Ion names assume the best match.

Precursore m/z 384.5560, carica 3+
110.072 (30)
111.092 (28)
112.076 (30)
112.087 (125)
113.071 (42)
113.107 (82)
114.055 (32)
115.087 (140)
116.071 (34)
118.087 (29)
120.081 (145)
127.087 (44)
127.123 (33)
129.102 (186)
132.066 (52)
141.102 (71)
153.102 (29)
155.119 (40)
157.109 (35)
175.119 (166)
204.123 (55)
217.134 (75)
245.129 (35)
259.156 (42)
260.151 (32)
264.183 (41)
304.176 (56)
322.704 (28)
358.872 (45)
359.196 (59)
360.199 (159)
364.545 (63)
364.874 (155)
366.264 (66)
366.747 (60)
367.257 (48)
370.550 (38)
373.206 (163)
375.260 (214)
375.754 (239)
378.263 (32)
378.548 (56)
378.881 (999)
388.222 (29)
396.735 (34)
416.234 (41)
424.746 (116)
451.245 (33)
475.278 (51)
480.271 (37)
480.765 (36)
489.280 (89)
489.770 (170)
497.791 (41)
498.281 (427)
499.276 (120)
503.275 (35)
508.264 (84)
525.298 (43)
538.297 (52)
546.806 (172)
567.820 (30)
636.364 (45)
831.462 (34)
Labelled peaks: 112.087 [Imm-R-NH3], 120.081 [Imm-F], 157.109 [y1-H2O], 175.119 [y1], 304.176 [b2], 322.704 [y5 2+], 360.199 [y3], 378.548 [precursor-H2O 3+], 378.881 [precursor-NH3 3+], 388.222 [b6-NH3 2+], 396.735 [b6 2+], 424.746 [y7 2+], 451.245 [b3], 480.271 [b8-H2O 2+], 480.765 [b8-NH3 2+], 489.280 [b8 2+], 489.770 [y8-NH3 2+], 498.281 [y8 2+], 499.276 [y4-NH3], 508.264 [b4], 636.364 [b5]
Proposed peptide: RFFGKRGQR
Probability correct: 99%
Modifications: none
Elemental formula: C51H82N20O11
Matched intensity: 51%
Bonds covered: 7 of 8
Protein match: Calcium uptake protein 2, mitochondrial (MICU2, Q8IYU8)
Location: 237-245

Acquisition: Sample organism: Homo sapiens. The study asks how the H3K27M histone mutation shapes HLA class I peptide presentation in paediatric diffuse midline glioma. Patient-derived H3K27M-mutant cell lines and isogenic lines with the mutant allele knocked out were profiled by immunopeptidomics, basal and after IFN-gamma stimulation. This subset holds the untreated BT245 parental and knockout samples, each as two acetonitrile fraction pools. Sample details: strain: BT245; material: cells; genotype: H3K27M knockout (mutant H3F3A allele disrupted); health: diffuse midline glioma, H3K27-altered; treatment: untreated; medium: tumour stem medium; extract: HLA class I immunoprecipitation (W6/32). Sample preparation did not include digestion with a protease. Fragmentation: HCD; instrument: Orbitrap Exploris 480.